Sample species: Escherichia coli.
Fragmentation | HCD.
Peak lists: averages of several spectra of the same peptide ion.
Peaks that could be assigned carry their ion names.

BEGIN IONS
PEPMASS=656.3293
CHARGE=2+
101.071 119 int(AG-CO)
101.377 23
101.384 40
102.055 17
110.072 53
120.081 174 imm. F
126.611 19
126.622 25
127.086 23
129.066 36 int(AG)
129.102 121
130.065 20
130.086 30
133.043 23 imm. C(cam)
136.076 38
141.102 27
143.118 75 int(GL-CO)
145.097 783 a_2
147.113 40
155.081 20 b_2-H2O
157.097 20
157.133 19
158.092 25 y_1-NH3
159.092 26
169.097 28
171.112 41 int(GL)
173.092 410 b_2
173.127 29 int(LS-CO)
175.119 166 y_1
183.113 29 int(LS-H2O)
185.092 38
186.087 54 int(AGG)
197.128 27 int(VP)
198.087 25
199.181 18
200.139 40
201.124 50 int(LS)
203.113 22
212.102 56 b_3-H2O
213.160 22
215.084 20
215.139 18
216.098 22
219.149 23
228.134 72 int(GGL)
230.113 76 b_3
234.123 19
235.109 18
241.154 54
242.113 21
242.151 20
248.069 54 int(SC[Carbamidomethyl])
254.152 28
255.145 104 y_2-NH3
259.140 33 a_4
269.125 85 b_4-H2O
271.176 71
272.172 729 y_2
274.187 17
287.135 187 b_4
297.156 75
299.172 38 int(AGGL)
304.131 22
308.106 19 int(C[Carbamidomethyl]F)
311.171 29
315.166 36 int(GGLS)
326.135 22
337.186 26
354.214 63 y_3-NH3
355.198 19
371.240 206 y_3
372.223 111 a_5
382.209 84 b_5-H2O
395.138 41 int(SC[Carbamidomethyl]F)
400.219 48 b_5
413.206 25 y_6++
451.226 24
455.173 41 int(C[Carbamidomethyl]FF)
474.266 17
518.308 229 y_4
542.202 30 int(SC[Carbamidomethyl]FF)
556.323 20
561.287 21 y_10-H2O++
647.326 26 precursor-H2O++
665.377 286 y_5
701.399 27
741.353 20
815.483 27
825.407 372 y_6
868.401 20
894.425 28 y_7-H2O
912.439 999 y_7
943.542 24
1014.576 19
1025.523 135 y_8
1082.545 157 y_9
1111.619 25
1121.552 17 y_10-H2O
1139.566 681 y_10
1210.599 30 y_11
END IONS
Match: TAGGLSC[Carbamidomethyl]FFVPR
Confidence in the match: confident, 99%
Other candidates: n/a
Modified residues: carbamidomethylation on C7 | Molecular formula: C59H90N16O16S | Intensity explained: 83% | Bond coverage: 11 of 11 | Source protein: Putative acyl-CoA dehydrogenase AidB (aidB, P33224) | Protein positions: 231-242 | Order taken from the database: none